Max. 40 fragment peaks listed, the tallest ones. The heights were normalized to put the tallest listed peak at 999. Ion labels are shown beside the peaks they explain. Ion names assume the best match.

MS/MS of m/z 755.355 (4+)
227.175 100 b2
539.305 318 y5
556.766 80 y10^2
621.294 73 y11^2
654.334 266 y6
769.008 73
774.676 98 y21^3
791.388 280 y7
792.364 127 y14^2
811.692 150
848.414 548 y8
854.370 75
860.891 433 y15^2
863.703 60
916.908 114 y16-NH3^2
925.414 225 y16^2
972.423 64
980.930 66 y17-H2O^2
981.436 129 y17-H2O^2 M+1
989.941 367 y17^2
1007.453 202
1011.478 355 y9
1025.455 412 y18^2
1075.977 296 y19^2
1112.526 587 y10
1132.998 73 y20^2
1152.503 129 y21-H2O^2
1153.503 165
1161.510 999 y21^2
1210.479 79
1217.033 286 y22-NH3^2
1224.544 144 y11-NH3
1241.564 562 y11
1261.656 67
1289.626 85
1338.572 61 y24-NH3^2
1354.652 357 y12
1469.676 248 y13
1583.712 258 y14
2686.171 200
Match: ILVNEQGNTAEEHNDIETYGHDGVHAR
Assignment confidence: 99%
PTMs: none | Elemental formula: C126H192N40O47 | Theoretical neutral mass: 3017.3864 Da | Bond coverage: 18 of 26 | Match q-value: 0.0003 | Neutral mass: 3017.391 Da | Specificity: one end was not made by the enzyme | Order taken from the database: V3-Q6, G23-R27

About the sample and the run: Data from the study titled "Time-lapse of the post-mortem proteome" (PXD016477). The sample was obtained from Mus musculus. Sample conditions: strain: CBB6F1; material: mandible (dentary); genotype: wild type; treatment: post-mortem at 21 °C; time: 24 h post-mortem. Proteins were proteolysed with trypsin. The spectra were recorded on Q Exactive.